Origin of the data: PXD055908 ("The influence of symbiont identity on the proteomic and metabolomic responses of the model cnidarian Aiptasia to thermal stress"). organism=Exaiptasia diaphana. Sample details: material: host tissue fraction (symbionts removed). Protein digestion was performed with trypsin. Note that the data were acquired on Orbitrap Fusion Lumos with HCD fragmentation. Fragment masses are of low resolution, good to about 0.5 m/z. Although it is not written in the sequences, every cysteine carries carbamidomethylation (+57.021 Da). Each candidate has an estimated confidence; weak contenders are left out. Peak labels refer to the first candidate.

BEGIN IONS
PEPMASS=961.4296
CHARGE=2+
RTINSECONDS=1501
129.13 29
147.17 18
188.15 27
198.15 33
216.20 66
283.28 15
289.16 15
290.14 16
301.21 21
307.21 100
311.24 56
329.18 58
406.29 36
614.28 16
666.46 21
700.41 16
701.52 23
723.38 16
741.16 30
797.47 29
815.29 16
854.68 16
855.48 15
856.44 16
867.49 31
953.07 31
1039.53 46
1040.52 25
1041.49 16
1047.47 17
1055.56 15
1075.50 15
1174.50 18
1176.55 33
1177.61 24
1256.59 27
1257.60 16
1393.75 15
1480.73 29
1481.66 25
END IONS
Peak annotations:
y1: 147.17
y2: 307.21
y3: 406.29
y5: 666.46
y6: 723.38
y8: 867.49
y10: 1039.53
y11: 1176.55
y13: 1393.75
y14: 1480.73
y14++: 741.16
y15++: 797.47
b2: 216.20
b3: 329.18
b10: 1055.56
b13: 1256.59
y1-H2O: 129.13
y2-H2O: 289.16
y2-NH3: 290.14
b2-H2O: 198.15
b3-H2O: 311.24
a2: 188.15
a3: 301.21
y10 13C: 1040.52
y11 13C: 1177.61
b13 13C: 1257.60
y14 13C: 1481.66
Putative peptide: NTIISGCHGDSGGPYVCK (prob. 0.99)
Modified residues: only the fixed ones; Elemental formula: C79H124N24O28S2; Precursor error: -0.6 ppm; Bonds covered: 12 of 17; Neutral mass: 1920.845 Da; Residues the ladder does not order: N1-T2, G6-C7, G9-D10, S11-G12, P14-Y15